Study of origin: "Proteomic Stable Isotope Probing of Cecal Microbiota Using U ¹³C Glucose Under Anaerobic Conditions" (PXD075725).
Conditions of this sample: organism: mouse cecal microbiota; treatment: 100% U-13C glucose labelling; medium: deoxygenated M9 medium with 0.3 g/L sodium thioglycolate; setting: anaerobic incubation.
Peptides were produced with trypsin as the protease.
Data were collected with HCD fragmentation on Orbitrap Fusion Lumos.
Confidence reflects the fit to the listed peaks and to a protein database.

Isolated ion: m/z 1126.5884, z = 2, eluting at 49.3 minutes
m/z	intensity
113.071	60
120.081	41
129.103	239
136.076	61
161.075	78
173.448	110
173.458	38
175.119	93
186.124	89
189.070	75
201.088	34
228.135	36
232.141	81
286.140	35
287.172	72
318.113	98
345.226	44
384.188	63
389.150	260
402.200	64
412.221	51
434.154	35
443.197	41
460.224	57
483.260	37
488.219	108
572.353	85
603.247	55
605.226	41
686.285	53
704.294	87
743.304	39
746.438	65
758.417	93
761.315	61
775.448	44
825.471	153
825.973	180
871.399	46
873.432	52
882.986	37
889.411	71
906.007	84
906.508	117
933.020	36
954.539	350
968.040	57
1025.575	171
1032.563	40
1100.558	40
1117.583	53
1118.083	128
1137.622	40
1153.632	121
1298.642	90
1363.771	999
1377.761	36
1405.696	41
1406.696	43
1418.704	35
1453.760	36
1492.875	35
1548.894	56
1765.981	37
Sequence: GMEAVDTGKPIQAPVGENILGR
Posterior probability: 99%
Lower-ranked matches: none in contention
Monoisotopic mass: 2251.1631 Da; Precursor error: -0.4 ppm; Matched intensity: 74%; Cleavages seen: 16 of 21; Measured neutral mass: 2251.162 Da; Order not shown by the fragments: G1-M2, P10-I11, P14-V15, G16-E17, N18-I19
Labelled peaks:
y1 +R 175.119
y2 +G 232.141
y3 +L 345.226
y5 +NI 572.353
y7 +GE 758.417
y9 +PV 954.539
y10 +A 1025.575
y11 +Q 1153.632
y13 +PI 1363.771
y14^2 +K 746.438
y15 +G 1548.894
y16^2 +T 825.471
y17^2 +D 882.986
y19^2 +AV 968.040
y20^2 +E 1032.563
b2 +GM 189.070
b3 +E 318.113
b4 +A 389.150
b5 +V 488.219
b6 +D 603.247
b7 +T 704.294
b8 +G 761.315
b9 +K 889.411
b13 1298.642
b7-H2O 686.285
b8-H2O 743.304
b9-H2O 871.399
a2 161.075
a5 460.224
precursor-H2O^2 1117.583
precursor-NH3^2 1118.083
int(GK) 186.124
int(EA) 201.088
int(NI) 228.135
int(AVD) 286.140
int(TGK) 287.172
int(DTGK) 402.200
y16^2 M+1 825.973